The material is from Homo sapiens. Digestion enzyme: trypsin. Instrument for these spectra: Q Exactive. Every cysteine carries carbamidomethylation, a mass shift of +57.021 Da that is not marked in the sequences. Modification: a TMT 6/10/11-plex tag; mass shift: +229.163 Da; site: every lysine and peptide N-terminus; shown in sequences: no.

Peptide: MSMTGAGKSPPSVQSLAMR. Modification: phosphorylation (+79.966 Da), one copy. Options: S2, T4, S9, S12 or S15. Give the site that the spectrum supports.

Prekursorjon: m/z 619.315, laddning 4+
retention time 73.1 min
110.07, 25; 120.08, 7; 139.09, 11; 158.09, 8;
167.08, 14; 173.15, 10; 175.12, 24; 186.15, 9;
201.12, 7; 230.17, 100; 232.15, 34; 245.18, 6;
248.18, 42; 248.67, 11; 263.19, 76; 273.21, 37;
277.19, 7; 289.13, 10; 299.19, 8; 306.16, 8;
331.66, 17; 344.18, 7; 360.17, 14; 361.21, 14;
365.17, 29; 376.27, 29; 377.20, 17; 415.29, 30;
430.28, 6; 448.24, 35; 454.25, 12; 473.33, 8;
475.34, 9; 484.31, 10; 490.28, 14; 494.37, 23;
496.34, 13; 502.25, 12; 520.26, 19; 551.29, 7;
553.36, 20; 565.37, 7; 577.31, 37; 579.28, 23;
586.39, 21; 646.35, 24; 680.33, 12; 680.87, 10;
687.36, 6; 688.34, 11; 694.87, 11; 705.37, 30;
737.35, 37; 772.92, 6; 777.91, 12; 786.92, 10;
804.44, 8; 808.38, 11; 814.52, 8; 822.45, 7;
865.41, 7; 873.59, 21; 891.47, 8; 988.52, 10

With the modification at S9, the peptide reads MSMTGAGKS[+79.9663]PPSVQSLAMR. There is a fit between y8 at 891.47 and y9 at 988.52 and S9, and none between y8 at 891.47 and y9 at 988.52 and S12. b4 at 680.33, b5 at 737.35 and b6 at 808.38: consistent with S9, not with T4. Ion evidence (y5 at 577.31, y6 at 705.37 and y9 at 988.52) fits S9, not S15.

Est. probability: 99%
Fragment ions:
158.09 y1-17
175.12 y1
230.17 cleaved tag
289.13 y2-17
306.16 y2
344.18 y6-18^2+
360.17 y3-17
361.21 b1
377.20 y3
448.24 b2
490.28 y4
551.29 a3
577.31 y5
579.28 b3
646.35 b9-98^2+
680.33 b4
687.36 y6-18
688.34 y6-17
694.87 b10-98^2+
705.37 y6
737.35 b5
786.92 b12-98^2+
804.44 y7
808.38 b6
865.41 b7
891.47 y8
988.52 y9